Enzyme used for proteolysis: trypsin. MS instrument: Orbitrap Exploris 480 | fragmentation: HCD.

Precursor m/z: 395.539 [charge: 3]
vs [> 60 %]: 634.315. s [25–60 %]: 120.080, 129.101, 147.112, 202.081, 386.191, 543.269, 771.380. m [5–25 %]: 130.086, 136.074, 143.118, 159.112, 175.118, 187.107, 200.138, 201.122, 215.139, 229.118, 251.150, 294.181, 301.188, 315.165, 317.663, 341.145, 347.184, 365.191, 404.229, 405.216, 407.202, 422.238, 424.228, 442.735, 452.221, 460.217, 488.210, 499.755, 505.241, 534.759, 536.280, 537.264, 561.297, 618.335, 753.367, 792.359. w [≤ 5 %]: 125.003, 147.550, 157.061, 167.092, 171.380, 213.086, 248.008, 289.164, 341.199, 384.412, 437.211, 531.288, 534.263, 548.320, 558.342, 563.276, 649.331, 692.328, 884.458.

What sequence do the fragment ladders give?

The precursor is at m/z 395.539, its charge is 3+, and its neutral mass is 1183.595 Da.

The y ladder begins at 19.018 (water plus a proton) and is read from the C-terminus:
y1 147.112: +128.094 = K
y2 294.181: +147.069 = F
y3 422.238: +128.057 = Q
y4 537.264: +115.026 = D
y5 634.315: +97.051 = P
y6 771.380: +137.065 = H
y7 884.458: +113.078 = L/I
From: last y ion; to: whole peptide (MH+); difference: 300.14 = unidentified residues

So far the sequence reads [gap 300.14]LHPDQFK, with masses in place of the unread parts. I and L are not distinguished.

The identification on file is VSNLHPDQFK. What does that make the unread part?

Gap 300.14 -> VSN (300.143)
The whole peptide comes to 1183.599 Da, against 1183.595 measured.

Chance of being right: 0.99
Identified fragments: [(120.080, "imm. F"), (129.101, "y1-H2O"), (130.086, "y1-NH3"), (147.112, "y1"), (159.112, "a2"), (187.107, "b2"), (202.081, "int SN"), (213.086, "int PD"), (251.150, "int LH"), (294.181, "y2"), (315.165, "int SNL"), (317.663, "y5++"), (341.145, "int PDQ"), (365.191, "int NLH"), (386.191, "y6++"), (404.229, "y3-H2O"), (405.216, "y3-NH3"), (422.238, "y3"), (437.211, "b8-H2O++"), (442.735, "y7++"), (452.221, "int SNLH"), (488.210, "int PDQF"), (499.755, "y8++"), (534.263, "b5-NH3"), (534.759, "y9-NH3++"), (537.264, "y4"), (543.269, "y9++"), (634.315, "y5"), (753.367, "y6-H2O"), (771.380, "y6"), (884.458, "y7")]